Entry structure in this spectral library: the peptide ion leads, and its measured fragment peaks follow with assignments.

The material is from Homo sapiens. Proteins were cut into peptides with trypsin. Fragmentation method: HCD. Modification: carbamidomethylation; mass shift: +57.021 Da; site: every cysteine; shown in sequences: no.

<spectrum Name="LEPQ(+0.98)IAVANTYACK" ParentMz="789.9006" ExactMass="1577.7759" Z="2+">
<x>102.06 120.08 129.10 130.09 131.12 133.04 136.08 147.11 157.13 173.13 185.13 199.11 215.14 226.12 227.10 243.13 257.10 274.12 290.08 307.14 312.19 340.19 378.18 411.23 482.31 510.30 541.25 621.27 642.29 660.33 668.84 669.80 756.34 759.47 827.38 926.44 997.48 1110.57 1239.61 1336.66</x>
<I>714 825 1007 907 1476 1025 914 1631 1016 778 751 3213 3535 1008 10000 2239 699 1870 731 1810 803 4512 1542 2632 648 978 981 880 767 726 3271 8086 1808 826 5093 3157 4404 2856 647 1044</I>
<annotation>"imm. E" "" "y1-H2O" "y1-NH3" "" "imm. C(cam)" "imm. Y" "y1" "int. IA-CO" "" "int. IA" "int. EP-CO" "a2" "" "int. EP" "b2" "" "" "" "y2" "a3" "b3" "y3" "int. PQ(+0.98)IA" "" "int. PQ(+0.98)IAV" "y4" "" "y5" "y12-NH3++" "y12++" "" "y6" "" "y7" "y8" "y9" "y10" "y11" "y12"</annotation>
</spectrum>
Estimated confidence: high

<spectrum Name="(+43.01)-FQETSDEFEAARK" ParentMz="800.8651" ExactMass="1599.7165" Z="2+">
<x>120.08 129.10 147.11 163.09 165.10 183.11 191.08 208.11 244.09 254.15 258.11 276.13 302.11 312.12 319.14 374.25 383.19 405.18 411.19 445.29 448.18 458.30 494.23 512.24 574.33 593.30 697.32 721.40 773.43 779.37 792.36 792.85 850.44 965.47 988.48 1052.50 1153.55 1265.57 1282.59 1393.65</x>
<I>6235 1312 1094 3474 2313 1266 2170 1157 1685 2668 2374 5859 1677 1235 4761 1143 2191 1713 1622 3516 2612 1102 9312 2323 1671 1682 1105 3354 1547 2032 1971 1168 3252 3408 10000 6157 7627 1333 6357 1109</I>
<annotation>"imm. F" "y1-H2O" "y1" "a1" "" "" "b1" "" "" "" "int. QE" "" "b2-NH3" "" "b2" "y3" "" "" "" "y4" "b3" "" "" "" "y5" "" "y12-NH3++" "y6" "" "" "precursor-NH3++" "" "y7" "y8" "" "y9" "y10" "y11-NH3" "y11" ""</annotation>
</spectrum>
Estimated confidence: high

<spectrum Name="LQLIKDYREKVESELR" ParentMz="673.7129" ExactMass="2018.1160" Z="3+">
<x>101.07 110.07 120.08 129.10 131.12 133.04 136.08 158.09 175.12 199.18 200.14 208.10 214.16 225.12 228.13 242.15 288.20 355.23 388.16 504.28 630.01 630.34 633.32 646.34 654.85 712.36 712.86 732.38 774.41 776.41 832.95 860.48 880.98 887.49 889.49 945.00 958.53 989.52 1021.49 1118.56</x>
<I>831 1484 1263 3787 3440 754 2238 786 3301 1021 3779 870 753 1584 1354 6270 4116 1527 818 1180 750 958 916 763 10000 817 934 986 1769 2937 3137 795 1208 1261 7617 902 1259 1017 966 1700</I>
<annotation>"imm. Q" "" "" "" "" "" "imm. Y" "y1-NH3" "y1" "" "" "" "a2" "b2-NH3" "" "b2" "y2" "b3" "" "y4" "" "" "y5" "y10-NH3++" "y10++" "y11++" "y11++ iso1" "y6" "" "y12++" "y13++" "y7" "y14-NH3++" "" "y14++" "y15-NH3++" "" "y8" "" ""</annotation>
</spectrum>
Estimated confidence: high